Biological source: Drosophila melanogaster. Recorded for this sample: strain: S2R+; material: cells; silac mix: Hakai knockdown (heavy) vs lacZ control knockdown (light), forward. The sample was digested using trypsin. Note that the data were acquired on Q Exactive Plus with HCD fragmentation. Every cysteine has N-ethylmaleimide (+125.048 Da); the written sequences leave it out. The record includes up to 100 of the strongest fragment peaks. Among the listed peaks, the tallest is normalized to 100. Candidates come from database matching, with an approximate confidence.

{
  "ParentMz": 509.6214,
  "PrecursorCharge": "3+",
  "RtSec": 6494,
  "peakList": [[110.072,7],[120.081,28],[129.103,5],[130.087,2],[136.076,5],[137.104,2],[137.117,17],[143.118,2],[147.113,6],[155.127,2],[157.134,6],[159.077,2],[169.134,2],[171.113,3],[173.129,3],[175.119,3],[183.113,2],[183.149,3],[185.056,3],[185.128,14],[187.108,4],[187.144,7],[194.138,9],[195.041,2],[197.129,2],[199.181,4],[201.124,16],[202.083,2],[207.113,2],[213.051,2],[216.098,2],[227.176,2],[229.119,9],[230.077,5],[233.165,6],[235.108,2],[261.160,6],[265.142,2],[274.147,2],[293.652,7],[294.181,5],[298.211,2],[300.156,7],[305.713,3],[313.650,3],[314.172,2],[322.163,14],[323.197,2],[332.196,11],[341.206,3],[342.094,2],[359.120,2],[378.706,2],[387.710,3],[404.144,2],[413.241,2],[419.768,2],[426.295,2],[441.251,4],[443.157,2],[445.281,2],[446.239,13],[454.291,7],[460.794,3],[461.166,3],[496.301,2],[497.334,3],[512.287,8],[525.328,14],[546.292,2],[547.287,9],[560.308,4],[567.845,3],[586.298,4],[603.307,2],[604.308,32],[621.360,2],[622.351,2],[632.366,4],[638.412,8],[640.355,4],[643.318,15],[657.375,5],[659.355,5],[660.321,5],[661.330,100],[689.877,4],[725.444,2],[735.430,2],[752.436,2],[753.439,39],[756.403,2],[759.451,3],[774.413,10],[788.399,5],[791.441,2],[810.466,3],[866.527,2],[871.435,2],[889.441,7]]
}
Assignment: GK[Label:13C(6)15N(2)]FLALDLGGTNFR[Label:13C(6)15N(4)]
Conf.: 0.99
Monoisotopic mass: 1525.8372 Da; Mass error: +3.4 ppm; Bonds covered: 12 of 13; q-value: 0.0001; Measured neutral mass: 1525.842 Da
Peak labels: 120.081: F immonium, 143.118: internal-LG-CO, 159.077: internal-GT, 171.113: internal-LG, 185.128: y1, 194.138: b2, 201.124: internal-LD-CO, 216.098: internal-TN, 229.119: internal-LD, 233.165: internal-FL-CO, 261.160: internal-FL, 265.142: y4-H2O(2+), 274.147: y4(2+), 293.652: y5-H2O(2+), 298.211: internal-LAL, 300.156: internal-ALD, 322.163: y6-H2O(2+), 323.197: b3-H2O, 332.196: y2, 341.206: b3, 378.706: y7-H2O(2+), 387.710: y7(2+), 413.241: internal-LALD, 426.295: a4, 445.281: internal-FLAL, 446.239: y3, 454.291: b4, 497.334: a5, 525.328: b5, 547.287: y4, 586.298: y5-H2O, 604.308: y5, 638.412: b6, 643.318: y6-H2O, 661.330: y6, 725.444: a7, 753.439: b7, 756.403: y7-H2O, 774.413: y7, 866.527: b8, 871.435: y8-H2O, 889.441: y8